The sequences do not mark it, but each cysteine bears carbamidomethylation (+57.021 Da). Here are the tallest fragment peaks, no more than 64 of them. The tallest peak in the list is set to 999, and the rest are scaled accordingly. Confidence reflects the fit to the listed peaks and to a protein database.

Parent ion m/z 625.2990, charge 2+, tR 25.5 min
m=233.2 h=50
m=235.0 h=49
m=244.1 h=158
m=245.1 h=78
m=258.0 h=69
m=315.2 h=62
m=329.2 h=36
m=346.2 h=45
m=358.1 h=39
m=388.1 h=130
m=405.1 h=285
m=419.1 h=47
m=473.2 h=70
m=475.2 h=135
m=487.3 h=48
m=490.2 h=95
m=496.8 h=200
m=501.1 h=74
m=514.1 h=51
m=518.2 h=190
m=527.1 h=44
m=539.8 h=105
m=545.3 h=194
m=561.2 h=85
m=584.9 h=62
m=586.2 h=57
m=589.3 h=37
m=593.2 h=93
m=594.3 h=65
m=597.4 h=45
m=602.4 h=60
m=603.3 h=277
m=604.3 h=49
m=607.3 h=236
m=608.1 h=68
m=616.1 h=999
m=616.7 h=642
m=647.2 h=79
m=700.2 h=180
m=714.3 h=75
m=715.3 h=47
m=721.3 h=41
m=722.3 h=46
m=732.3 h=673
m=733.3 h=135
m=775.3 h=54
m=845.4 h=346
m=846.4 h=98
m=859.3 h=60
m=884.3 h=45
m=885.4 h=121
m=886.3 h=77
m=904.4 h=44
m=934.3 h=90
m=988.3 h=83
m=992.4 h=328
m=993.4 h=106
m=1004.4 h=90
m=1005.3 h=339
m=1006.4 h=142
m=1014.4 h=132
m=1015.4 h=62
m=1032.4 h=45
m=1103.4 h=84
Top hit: CPFLEQEQAK (0.99)
Calculated monoisotopic mass: 1248.5809 Da; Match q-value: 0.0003; Neutral mass: 1248.583 Da
Labelled peaks:
346.2 y3+ +QAK
475.2 y4+ +E
603.3 y5+ +Q
732.3 y6+ +E
845.4 y7+ +L
992.4 y8+ +F
496.8 y8++
545.3 y9++ +P
258.0 b2+ +CP
405.1 b3+ +F
518.2 b4+ +L
647.2 b5+ +E
775.3 b6+ +Q
904.4 b7+ +E
1032.4 b8+ +Q
1103.4 b9+ +A
329.2 y3-NH3+
586.2 y5-NH3+
714.3 y6-H2O+
1014.4 b8-H2O+
490.2 a4+
1004.4 a8+
616.1 p-H2O++
604.3 y5+ isotope
733.3 y6+ isotope
846.4 y7+ isotope
993.4 y8+ isotope

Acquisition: Recorded for this sample: run type: standard; material: synthetic tryptic peptide pool. Fragmentation by CID; spectra measured on Orbitrap Fusion ETD. MS2 resolution: low (0.5 m/z tolerance). These are synthetic peptides, not a digest.